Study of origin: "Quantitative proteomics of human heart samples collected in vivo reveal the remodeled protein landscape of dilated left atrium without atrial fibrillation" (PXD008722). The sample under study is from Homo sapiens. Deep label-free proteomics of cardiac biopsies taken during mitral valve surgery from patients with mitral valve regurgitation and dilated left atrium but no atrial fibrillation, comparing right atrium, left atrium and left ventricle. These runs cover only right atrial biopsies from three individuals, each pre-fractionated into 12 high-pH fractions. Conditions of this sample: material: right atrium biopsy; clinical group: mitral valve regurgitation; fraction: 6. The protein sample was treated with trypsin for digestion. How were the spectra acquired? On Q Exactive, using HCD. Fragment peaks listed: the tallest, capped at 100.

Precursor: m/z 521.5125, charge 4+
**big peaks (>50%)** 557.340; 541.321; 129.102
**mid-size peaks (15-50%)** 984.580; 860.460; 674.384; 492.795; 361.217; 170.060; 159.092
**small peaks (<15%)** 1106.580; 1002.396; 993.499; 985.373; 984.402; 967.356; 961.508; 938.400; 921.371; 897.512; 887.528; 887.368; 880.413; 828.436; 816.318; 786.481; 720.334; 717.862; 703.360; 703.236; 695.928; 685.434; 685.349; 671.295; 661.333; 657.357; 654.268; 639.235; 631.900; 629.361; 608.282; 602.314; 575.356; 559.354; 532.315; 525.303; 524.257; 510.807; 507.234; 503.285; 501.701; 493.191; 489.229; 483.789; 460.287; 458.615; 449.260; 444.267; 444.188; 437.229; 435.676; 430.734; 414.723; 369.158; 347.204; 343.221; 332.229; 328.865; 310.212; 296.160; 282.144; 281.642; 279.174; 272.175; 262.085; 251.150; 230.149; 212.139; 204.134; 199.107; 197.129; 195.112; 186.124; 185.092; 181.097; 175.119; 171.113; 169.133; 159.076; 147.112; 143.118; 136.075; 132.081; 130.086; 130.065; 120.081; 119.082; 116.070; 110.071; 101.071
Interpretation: WLHSM[Oxidation]TDDPPTTKPLTAR, 99%
Formula: C91H143N25O29S | Calculated mass: 2082.0204 Da | Explained intensity: 54% | Bond coverage: 13 of 17 | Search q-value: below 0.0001 | Taxon: Homo sapiens | Measured neutral mass: 2082.021 Da
Fragment ions:
m/z 541.321: y10²⁺
m/z 557.340: y5
m/z 492.795: y9²⁺
m/z 159.092: immonium W
m/z 984.580: y9
m/z 361.217: y10³⁺
m/z 786.481: y7
m/z 887.528: y8
m/z 1002.396: b8
m/z 685.434: y6
m/z 279.174: y5²⁺
m/z 175.119: y1
m/z 110.071: immonium H
m/z 437.229: b3
m/z 230.149: TK internal
m/z 532.315: y10-H2O²⁺
m/z 444.267: y8²⁺
m/z 525.303: PPTTK internal
m/z 347.204: y3
m/z 483.789: y9-H2O²⁺
m/z 460.287: y4
m/z 251.150: LH internal
m/z 171.113: PT-CO internal
m/z 199.107: PT internal
m/z 272.175: a2
m/z 938.400: b8-CH4SO
m/z 501.701: b8²⁺
m/z 328.865: y9³⁺
m/z 671.295: b5
m/z 343.221: y6²⁺
m/z 212.139: TK-H2O internal
m/z 181.097: PT-H2O internal
m/z 887.368: b7
m/z 444.188: b7²⁺
m/z 195.112: PP internal
m/z 296.160: PPT internal
m/z 524.257: b4